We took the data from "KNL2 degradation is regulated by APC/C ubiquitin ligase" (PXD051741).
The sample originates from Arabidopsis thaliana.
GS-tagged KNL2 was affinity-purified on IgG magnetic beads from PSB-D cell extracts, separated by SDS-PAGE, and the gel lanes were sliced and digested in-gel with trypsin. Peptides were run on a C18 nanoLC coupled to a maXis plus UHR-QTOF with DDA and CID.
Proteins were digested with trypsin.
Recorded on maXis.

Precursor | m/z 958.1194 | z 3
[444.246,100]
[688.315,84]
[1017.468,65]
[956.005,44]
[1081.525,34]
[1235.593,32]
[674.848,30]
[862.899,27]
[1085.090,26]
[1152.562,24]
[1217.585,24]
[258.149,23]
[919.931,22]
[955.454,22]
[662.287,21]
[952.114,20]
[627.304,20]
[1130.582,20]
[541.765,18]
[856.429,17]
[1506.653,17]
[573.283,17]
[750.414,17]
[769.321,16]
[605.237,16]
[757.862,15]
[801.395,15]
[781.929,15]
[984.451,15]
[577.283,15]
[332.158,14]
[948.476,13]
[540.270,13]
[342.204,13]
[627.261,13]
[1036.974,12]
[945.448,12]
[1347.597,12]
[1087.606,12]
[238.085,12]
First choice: YPNTYESIIATLC[+57.0215]ESLDTLDEPEAK
Match confidence: 90%
Lower-ranked matches: nothing close
Calculated mass: 2871.3372 Da; Bond coverage: 9 of 24; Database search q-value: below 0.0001; Order not shown by the fragments: Y1-I9, T11-L12, C13-E14, S15-L16, D17-T18, P22-K25
Annotation: 444.246 y4 | 573.283 y5 | 688.315 y6 | 801.395 y7 | 952.114 p-H2O^3 | 1017.468 y9 | 1081.525 b9 | 1152.562 b10 | 1217.585 y11 | 1235.593 b11-H2O | 1506.653 y13